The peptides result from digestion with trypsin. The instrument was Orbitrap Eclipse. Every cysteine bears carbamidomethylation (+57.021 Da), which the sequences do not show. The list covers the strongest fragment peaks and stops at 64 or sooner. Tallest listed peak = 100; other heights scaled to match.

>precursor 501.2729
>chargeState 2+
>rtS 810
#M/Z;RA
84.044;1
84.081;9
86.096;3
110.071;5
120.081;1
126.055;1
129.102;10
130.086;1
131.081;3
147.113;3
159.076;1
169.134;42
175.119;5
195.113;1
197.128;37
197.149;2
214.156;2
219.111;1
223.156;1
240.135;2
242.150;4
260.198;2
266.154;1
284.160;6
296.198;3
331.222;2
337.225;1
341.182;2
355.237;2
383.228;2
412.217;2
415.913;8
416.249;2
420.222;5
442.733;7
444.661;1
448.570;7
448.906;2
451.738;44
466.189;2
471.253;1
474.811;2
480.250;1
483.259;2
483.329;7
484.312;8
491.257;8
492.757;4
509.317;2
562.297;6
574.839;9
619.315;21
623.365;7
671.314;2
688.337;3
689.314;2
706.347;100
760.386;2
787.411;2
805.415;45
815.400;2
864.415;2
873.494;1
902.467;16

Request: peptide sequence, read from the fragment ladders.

Charge 2+ and m/z 501.2729 put the neutral mass of the precursor at 1000.531 Da.

The y-ion series, read from the C-terminus, with a start of 19.018 (water plus a proton):
y1 175.119: +156.101 = R
y ion 420.222: +245.103 = a mass that would fit M + N
y ion 491.257: +71.035 = A
y ion 562.297: +71.040 = A
y ion 619.315: +57.018 = G
y ion 706.347: +87.032 = S
y ion 805.415: +99.068 = V
y ion 902.467: +97.052 = P
Beyond the last y ion, up to the whole peptide (MH+): 99.07 = V

The b ladder begins at 1.007 (a proton) and is read from the N-terminus:
b2 197.128: +196.121 = a mass that would fit P + V
b3 296.198: +99.070 = V
b4 383.228: +87.030 = S

These steps get as far as VPVSGAA<gap 245.103>R, leaving the gaps open.

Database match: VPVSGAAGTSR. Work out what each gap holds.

245.103 Da is GTS, whose residues add up to 245.101.
Total: 1000.530 Da calculated, 1000.531 Da from the precursor.

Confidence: almost certain, 99%
What each peak is:
  175.12 y1 +R
  420.22 y4 +GTS
  491.26 y5 +A
  562.30 y6 +A
  619.32 y7 +G
  706.35 y8 +S
  805.42 y9 +V
  902.47 y10 +P
  451.74 y10(2+)
  197.13 b2 +VP
  296.20 b3 +V
  383.23 b4 +S
  688.34 y8-H2O
  787.41 y9-H2O
  442.73 y10-H2O(2+)
  169.13 a2
  355.24 a4
  492.76 precursor-NH3(2+)
  131.08 internal GT-CO
  159.08 internal GT
  284.16 internal PVS
  341.18 internal PVSG
  412.22 internal PVSGA
  483.26 internal PVSGAA